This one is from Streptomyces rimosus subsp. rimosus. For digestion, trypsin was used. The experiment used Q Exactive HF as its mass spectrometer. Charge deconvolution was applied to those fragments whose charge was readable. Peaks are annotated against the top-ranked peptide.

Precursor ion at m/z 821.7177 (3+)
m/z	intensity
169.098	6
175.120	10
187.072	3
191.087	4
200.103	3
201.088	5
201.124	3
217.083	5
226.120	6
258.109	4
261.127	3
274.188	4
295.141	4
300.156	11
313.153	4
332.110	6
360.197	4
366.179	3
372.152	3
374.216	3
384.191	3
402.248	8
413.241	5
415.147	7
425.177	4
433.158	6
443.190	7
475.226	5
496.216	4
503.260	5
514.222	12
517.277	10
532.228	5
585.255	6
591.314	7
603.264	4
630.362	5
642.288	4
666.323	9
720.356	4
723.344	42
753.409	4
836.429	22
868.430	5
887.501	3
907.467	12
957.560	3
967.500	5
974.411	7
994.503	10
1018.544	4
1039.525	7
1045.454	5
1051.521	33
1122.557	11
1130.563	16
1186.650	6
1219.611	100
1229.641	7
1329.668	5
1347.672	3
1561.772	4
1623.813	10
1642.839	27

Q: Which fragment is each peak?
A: 175.120 -> y1 +R | 374.216 -> y3 +QA | 503.260 -> y4 +E | 666.323 -> y5 +Y | 723.344 -> y6 +G | 836.429 -> y7 +L | 907.467 -> y8 +A | 994.503 -> y9 +S | 1051.521 -> y10 +G | 1122.557 -> y11 +A | 1219.611 -> y12 +P | 1347.672 -> y13 +Q | 217.083 -> b2 +TD | 332.110 -> b3 +D | 433.158 -> b4 +T | 532.228 -> b5 +V | 603.264 -> b6 +A | 974.411 -> b11 | 1045.454 -> b12 +A | 1329.668 -> y13-H2O | 415.147 -> b4-H2O | 585.255 -> b6-H2O | 169.098 -> internal PA | 187.072 -> internal AD | 200.103 -> internal AQ | 201.124 -> internal TV | 226.120 -> internal QP | 258.109 -> internal EQ | 313.153 -> internal PAGS | 384.191 -> internal PAGSA

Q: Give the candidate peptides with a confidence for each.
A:
1. TDDTVAGGAADAAQPAGSALGYEQAR [confident]

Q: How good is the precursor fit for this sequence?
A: Compared with the calculated m/z (821.7176), the error amounts to +0.1 ppm.

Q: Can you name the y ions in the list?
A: y1, y3, y4, y5, y6, y7, y8, y9, y10, y11, y12 and y13.